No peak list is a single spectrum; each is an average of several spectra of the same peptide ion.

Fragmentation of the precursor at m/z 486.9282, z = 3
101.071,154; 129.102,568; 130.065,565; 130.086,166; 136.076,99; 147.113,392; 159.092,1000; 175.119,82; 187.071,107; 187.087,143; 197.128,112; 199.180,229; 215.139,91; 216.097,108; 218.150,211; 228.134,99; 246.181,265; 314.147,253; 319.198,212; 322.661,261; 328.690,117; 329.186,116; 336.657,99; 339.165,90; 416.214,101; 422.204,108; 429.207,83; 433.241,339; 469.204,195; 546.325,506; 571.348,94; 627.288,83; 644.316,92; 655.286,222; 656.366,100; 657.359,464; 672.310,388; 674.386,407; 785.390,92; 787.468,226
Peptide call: KADNGWLQLNTAK 0.99
Calculated mass: 1457.7627 Da | Explained intensity: 72% | Bond coverage: 8 of 12 | From protein: 5-hydroxyisourate hydrolase (hiuH, P76341) | Residues: 52-64 | Species: Escherichia coli | Order not fixed by the main ion series: K1-N4, G5-W6
Peak assignments: [(101.071, "Q immonium"), (129.102, "y1-18"), (130.086, "y1-17"), (147.113, "y1"), (159.092, "W immonium"), (187.071, "int. AD"), (216.097, "int. NT"), (218.150, "y2"), (228.134, "int. LN"), (319.198, "y3"), (328.690, "y6-18^2"), (329.186, "int. LNT"), (336.657, "b6^2"), (416.214, "y4-17"), (429.207, "b4"), (433.241, "y4"), (469.204, "b5-17"), (546.325, "y5"), (644.316, "a6"), (655.286, "b6-17"), (657.359, "y6-17"), (672.310, "b6"), (674.386, "y6"), (785.390, "b7"), (787.468, "y7")]

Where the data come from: The sample derives from Escherichia coli. The experiment used HCD for fragmentation.